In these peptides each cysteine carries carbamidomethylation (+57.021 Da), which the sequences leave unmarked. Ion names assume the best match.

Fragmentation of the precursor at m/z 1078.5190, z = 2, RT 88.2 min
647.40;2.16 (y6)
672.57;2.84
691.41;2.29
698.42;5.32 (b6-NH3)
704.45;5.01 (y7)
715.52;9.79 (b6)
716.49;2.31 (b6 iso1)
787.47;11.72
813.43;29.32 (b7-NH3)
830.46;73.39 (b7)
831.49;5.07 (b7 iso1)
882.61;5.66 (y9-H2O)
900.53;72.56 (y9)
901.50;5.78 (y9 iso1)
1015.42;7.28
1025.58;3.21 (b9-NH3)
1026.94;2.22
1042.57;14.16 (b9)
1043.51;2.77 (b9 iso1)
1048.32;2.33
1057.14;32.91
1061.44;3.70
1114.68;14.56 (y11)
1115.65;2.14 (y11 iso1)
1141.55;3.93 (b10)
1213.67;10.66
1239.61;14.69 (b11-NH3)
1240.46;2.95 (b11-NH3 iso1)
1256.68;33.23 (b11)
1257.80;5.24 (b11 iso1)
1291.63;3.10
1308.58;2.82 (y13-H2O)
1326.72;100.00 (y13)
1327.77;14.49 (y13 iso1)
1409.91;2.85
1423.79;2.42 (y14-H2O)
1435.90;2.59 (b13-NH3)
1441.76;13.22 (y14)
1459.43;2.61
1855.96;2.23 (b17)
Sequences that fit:
#1 (carb)-ISVRTDDPDVDPVGSCVGPK [less likely, 30%]
#2 something else [more likely than not, 70%]

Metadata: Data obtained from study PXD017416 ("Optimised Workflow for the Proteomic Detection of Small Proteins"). The sample analysed here came from Bacillus subtilis subsp. subtilis str. 168. Experimental condition: strain: 168 trp+; material: cells; extract: Lys-C digest; method: LTQ Orbitrap Elite, CID. How were the ions fragmented? By CID. Fragment masses are of low resolution, good to about 0.5 m/z.